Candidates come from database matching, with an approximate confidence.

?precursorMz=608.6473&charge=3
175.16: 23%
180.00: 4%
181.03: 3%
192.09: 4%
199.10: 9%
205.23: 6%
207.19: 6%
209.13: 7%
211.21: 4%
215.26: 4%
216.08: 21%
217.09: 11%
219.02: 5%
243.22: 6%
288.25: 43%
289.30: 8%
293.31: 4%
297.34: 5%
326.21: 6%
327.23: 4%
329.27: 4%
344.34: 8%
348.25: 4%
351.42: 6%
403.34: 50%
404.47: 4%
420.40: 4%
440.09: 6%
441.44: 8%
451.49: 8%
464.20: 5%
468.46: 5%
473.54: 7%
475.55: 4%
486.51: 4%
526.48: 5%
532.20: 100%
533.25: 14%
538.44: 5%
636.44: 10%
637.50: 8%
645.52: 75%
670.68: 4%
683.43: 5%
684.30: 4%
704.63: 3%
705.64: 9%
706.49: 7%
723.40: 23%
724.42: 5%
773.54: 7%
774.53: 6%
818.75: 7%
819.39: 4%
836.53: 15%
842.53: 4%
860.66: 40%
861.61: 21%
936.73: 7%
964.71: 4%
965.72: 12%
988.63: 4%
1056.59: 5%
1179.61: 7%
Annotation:
y1+ 175.16
y2+ 288.25
y3+ 403.34
y4+ 532.20
y5+ 645.52
y6+ 773.54
y7+ 860.66
y8+ 988.63
b1+ 420.40
b3+ 636.44
b4+ 723.40
b5+ 836.53
b6+ 964.71
b7++ 526.48
b8+ 1179.61
y7-H2O+ 842.53
y3+ iso1 404.47
y4+ iso1 533.25
b4+ iso1 724.42
y7+ iso1 861.61
Assignment: (itraq8)-DTDSLQSQIEDIR - 0.99
Mods: an iTRAQ 8-plex tag on the N-terminus | Elemental formula: C68[13C]7H126N21[15N]O30 | Monoisotopic mass: 1822.9215 Da | Precursor error: -0.8 ppm | Explained intensity: 63% | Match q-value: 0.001 | Neutral mass: 1822.920 Da | Residues whose order the peaks leave open: T2-D3

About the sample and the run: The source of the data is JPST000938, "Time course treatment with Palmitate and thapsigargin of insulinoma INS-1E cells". Organism of origin: Rattus rattus. Conditions of this sample: material: INS-1E insulinoma cells; strain: INS-1E. Protease for the digest: trypsin. For these measurements the instrument was LTQ Orbitrap Velos and fragmentation was done by CID. Fragment tolerance: 0.5 m/z.